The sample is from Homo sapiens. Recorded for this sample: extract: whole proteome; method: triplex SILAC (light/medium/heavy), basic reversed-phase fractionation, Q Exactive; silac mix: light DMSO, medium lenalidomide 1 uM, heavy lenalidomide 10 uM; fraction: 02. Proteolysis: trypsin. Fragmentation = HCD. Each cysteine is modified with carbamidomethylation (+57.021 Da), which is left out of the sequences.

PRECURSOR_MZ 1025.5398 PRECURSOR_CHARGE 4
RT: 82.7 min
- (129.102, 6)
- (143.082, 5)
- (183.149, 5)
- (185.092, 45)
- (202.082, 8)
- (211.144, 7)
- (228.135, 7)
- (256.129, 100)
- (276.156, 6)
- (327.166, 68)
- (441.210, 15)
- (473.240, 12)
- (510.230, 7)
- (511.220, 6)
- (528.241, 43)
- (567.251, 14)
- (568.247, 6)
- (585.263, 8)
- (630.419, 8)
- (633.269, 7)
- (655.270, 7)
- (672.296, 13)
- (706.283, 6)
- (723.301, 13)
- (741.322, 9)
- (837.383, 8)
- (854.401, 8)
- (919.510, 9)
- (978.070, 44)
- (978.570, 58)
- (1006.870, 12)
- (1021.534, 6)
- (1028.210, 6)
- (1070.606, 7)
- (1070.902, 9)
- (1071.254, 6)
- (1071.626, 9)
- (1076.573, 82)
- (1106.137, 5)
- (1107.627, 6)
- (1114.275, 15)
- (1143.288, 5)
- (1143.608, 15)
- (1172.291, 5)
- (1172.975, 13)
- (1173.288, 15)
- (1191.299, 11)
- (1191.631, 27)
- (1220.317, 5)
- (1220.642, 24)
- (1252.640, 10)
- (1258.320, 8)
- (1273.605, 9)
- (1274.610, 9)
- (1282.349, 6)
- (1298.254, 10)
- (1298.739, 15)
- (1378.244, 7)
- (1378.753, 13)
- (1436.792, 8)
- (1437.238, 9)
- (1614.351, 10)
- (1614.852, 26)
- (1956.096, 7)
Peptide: (ac)-AAAANSGSSLPLFDCPTWAGKPPPGLHLDVVKGDKLIEK - highly likely, 90%
Theoretical neutral mass: 4098.1248 Da
Explained intensity: 71%
Species: Homo sapiens
Measured neutral mass: 4098.130 Da
Order taken from the database: A1-A2, P11-D14, C15-W18, A19-K21, P22-D34, K35-I37, E38-K39
Peak assignments:
- (129.102, 6) y1-H2O
- (143.082, 5) AA internal
- (183.149, 5) LP-CO internal
- (185.092, 45) b2
- (202.082, 8) NS internal
- (211.144, 7) LP internal
- (228.135, 7) a3
- (256.129, 100) b3
- (276.156, 6) y2
- (327.166, 68) b4
- (441.210, 15) b5
- (473.240, 12) PLFD internal
- (510.230, 7) b6-H2O
- (511.220, 6) b6-NH3
- (528.241, 43) b6
- (567.251, 14) b7-H2O
- (568.247, 6) none
- (585.263, 8) b7
- (630.419, 8) y5
- (633.269, 7) PLFDC internal
- (655.270, 7) b8-NH3
- (672.296, 13) b8
- (706.283, 6) none
- (723.301, 13) none
- (741.322, 9) b9-H2O
- (837.383, 8) none
- (854.401, 8) b10-H2O
- (919.510, 9) none
- (978.070, 44) y18²⁺
- (978.570, 58) y18²⁺ isotope
- (1006.870, 12) none
- (1021.534, 6) none
- (1028.210, 6) none
- (1070.606, 7) none
- (1070.902, 9) none
- (1071.254, 6) none
- (1071.626, 9) none
- (1076.573, 82) y29³⁺
- (1106.137, 5) y21²⁺
- (1107.627, 6) none
- (1114.275, 15) y30³⁺
- (1143.288, 5) y31³⁺
- (1143.608, 15) none
- (1172.291, 5) y32³⁺
- (1172.975, 13) none
- (1173.288, 15) none
- (1191.299, 11) y33³⁺
- (1191.631, 27) y33³⁺ isotope
- (1220.317, 5) y34³⁺
- (1220.642, 24) none
- (1252.640, 10) none
- (1258.320, 8) y35³⁺
- (1273.605, 9) none
- (1274.610, 9) none
- (1282.349, 6) none
- (1298.254, 10) none
- (1298.739, 15) none
- (1378.244, 7) y25²⁺
- (1378.753, 13) y25²⁺ isotope
- (1436.792, 8) none
- (1437.238, 9) none
- (1614.351, 10) none
- (1614.852, 26) none
- (1956.096, 7) none